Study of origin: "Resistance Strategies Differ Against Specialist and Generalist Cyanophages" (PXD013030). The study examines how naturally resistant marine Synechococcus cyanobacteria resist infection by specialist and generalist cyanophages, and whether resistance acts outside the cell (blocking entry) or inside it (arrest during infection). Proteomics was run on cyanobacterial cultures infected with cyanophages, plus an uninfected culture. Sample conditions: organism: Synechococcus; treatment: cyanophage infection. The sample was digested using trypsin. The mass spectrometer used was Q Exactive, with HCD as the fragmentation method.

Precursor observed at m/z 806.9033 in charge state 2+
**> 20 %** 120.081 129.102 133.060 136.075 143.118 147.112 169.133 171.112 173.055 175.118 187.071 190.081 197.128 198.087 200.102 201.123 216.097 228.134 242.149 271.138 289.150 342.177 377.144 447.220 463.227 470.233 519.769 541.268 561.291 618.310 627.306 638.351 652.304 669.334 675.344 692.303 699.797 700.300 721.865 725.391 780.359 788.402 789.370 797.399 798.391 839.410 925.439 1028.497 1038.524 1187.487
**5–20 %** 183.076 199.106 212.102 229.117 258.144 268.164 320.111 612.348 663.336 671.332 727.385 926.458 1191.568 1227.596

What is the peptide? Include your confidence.
AQAAQAQQQLQSAVGN
Conf.: 99%

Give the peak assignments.
y_1 133.06
y_2-17 173.06
b_2-17 183.08
y_2 190.08
b_2 200.10
int(AVG) 228.13
int(SAV) 258.14
b_3 271.14
y_3 289.15
b_4 342.18
y_5 447.22
b_5 470.23
b_6 541.27
b_7-17 652.30
b_7 669.33
y_7-17 671.33
b_8-17 780.36
b_8 797.40
precursor-17(2+) 798.39
b_9 925.44
y_9-18 926.46
b_10 1038.52

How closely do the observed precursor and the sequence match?
The theoretical value, m/z 806.9055, yields a relative error of -2.8 ppm.

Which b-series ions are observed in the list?
b2, b3, b4, b5, b6, b7, b8, b9 and b10.